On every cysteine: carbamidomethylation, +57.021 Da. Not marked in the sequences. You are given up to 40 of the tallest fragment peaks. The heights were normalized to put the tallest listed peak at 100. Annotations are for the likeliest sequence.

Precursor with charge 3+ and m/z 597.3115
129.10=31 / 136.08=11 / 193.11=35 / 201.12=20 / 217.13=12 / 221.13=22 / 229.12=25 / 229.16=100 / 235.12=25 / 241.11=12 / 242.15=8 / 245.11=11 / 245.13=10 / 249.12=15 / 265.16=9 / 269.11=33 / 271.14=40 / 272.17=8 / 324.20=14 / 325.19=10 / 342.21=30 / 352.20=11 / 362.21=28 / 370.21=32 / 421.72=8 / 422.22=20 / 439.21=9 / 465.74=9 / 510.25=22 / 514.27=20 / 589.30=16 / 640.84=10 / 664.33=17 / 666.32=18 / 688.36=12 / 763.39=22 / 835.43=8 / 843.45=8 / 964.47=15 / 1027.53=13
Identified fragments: 265.16 is y2; 362.21 is y3; 465.74 is y8++; 1027.53 is y9; 514.27 is y9++; 640.84 is y12++; 269.11 is b2; 439.21 is b4; 510.25 is b5; 664.33 is b7; 763.39 is b8; 688.36 is y6-H2O; 589.30 is b6-H2O; 421.72 is b9-H2O++; 241.11 is a2; 242.15 is internal-GLA; 325.19 is internal-APGV; 666.32 is internal-PHSDTK
First choice: HMGLAPGVPHSDTKPFV
Confidence in the match: confident
Other contenders: none found
Modifications: none
Molecular formula: C81H124N22O22S
Calculated monoisotopic mass: 1788.8981 Da
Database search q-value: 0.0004
Source protein: Large ribosomal subunit protein uL15/eL18 domain-containing protein (NEMVEDRAFT_v1g236404, A7RJH9)
Location: 151-167
Protein's organism: Nematostella vectensis
Termini: one end was not made by the enzyme
Residues the ladder does not order: H1-M2, G3-L4, P6-G7, H10-K14, F16-V17

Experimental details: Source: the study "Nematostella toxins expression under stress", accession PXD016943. Biological source: Nematostella vectensis. Three female polyps per tube frozen in liquid nitrogen, lysed in 8 M urea/400 mM ammonium bicarbonate, centrifuged, BCA assay; 10 µg protein analysed by LC-MS/MS on Q Exactive Plus, label-free quantification, technical triplicates. Experimental condition: material: whole polyps (3 females pooled); strain: North Carolina population; treatment: control (20 °C, normal conditions). Peptides were produced with trypsin as the protease. Fragmentation by HCD.